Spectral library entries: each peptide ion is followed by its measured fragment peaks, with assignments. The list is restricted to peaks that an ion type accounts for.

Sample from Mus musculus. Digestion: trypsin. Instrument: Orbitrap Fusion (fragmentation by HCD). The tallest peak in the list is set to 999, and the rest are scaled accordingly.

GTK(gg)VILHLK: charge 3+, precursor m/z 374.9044
mz:110.071 ab:523 = imm H
mz:129.102 ab:362 = y1-H2O
mz:130.086 ab:113 = y1-NH3
mz:131.081 ab:174 = a2
mz:141.066 ab:172 = b2-H2O
mz:147.113 ab:190 = y1
mz:159.077 ab:148 = b2
mz:199.131 ab:112 = y3^2
mz:223.155 ab:323 = int LH-CO
mz:251.150 ab:999 = int LH
mz:255.674 ab:118 = y4^2
mz:260.197 ab:298 = y2
mz:364.234 ab:646 = int ILH
mz:383.204 ab:163 = b3-H2O
mz:397.255 ab:550 = y3
mz:401.214 ab:202 = b3
mz:463.304 ab:113 = int VILH
mz:477.320 ab:109 = int ILHL
mz:500.287 ab:106 = b4
mz:510.339 ab:573 = y4
mz:623.423 ab:409 = y5
mz:722.494 ab:239 = y6
ID confidence: 99%

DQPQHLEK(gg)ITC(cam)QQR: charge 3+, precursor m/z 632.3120
mz:110.071 ab:113 = imm H
mz:175.119 ab:108 = y1
mz:216.098 ab:64 = a2
mz:226.082 ab:99 = b2-H2O
mz:226.118 ab:128 = int QP
mz:227.066 ab:235 = b2-NH3
mz:244.092 ab:391 = b2
mz:251.150 ab:73 = int HL
mz:303.178 ab:62 = y2
mz:363.177 ab:154 = int PQH
mz:431.235 ab:124 = y3
mz:476.262 ab:78 = int PQHL
mz:591.267 ab:366 = y4
mz:605.304 ab:143 = int PQHLE
mz:622.329 ab:60 = int HLEK(gg)
mz:692.314 ab:999 = y5
mz:713.865 ab:417 = y10^2
mz:768.888 ab:70 = y11-H2O^2
mz:805.399 ab:400 = y6
mz:817.415 ab:70 = y12-H2O^2
mz:817.911 ab:111 = y12-NH3^2
mz:826.421 ab:895 = y12^2
mz:847.440 ab:180 = int PQHLEK(gg)
mz:1047.534 ab:199 = y7
mz:1176.581 ab:293 = y8
mz:1289.663 ab:198 = y9
mz:1426.721 ab:92 = y10
ID confidence: 99%

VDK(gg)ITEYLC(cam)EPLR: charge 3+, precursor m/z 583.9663
mz:133.042 ab:77 = imm C(cam)
mz:136.076 ab:333 = imm Y
mz:175.120 ab:111 = y1
mz:368.230 ab:88 = y3-NH3
mz:385.255 ab:372 = y3
mz:457.240 ab:62 = b3
mz:514.299 ab:238 = y4
mz:570.322 ab:53 = b4
mz:674.329 ab:999 = y5
mz:787.415 ab:309 = y6
mz:800.408 ab:153 = b6
mz:945.475 ab:62 = b7-H2O
mz:950.480 ab:113 = y7
mz:963.477 ab:141 = b7
mz:1180.560 ab:68 = y9
ID confidence: 99%

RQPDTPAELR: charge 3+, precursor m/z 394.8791
mz:112.087 ab:76 = imm R-NH3
mz:157.108 ab:113 = y1-H2O
mz:158.092 ab:122 = y1-NH3
mz:175.119 ab:456 = y1
mz:213.087 ab:119 = int PD
mz:226.120 ab:83 = int QP
mz:257.171 ab:119 = a2
mz:268.140 ab:113 = b2-NH3
mz:271.175 ab:108 = y2-NH3
mz:285.167 ab:577 = b2
mz:288.203 ab:542 = y2
mz:293.171 ab:160 = y5^2
mz:298.140 ab:91 = int PAE
mz:417.245 ab:296 = y3
mz:480.220 ab:79 = b4-NH3
mz:488.283 ab:739 = y4
mz:497.247 ab:999 = b4
mz:570.298 ab:100 = a5
mz:580.282 ab:129 = b5-H2O
mz:585.336 ab:788 = y5
mz:598.293 ab:231 = b5
ID confidence: 99%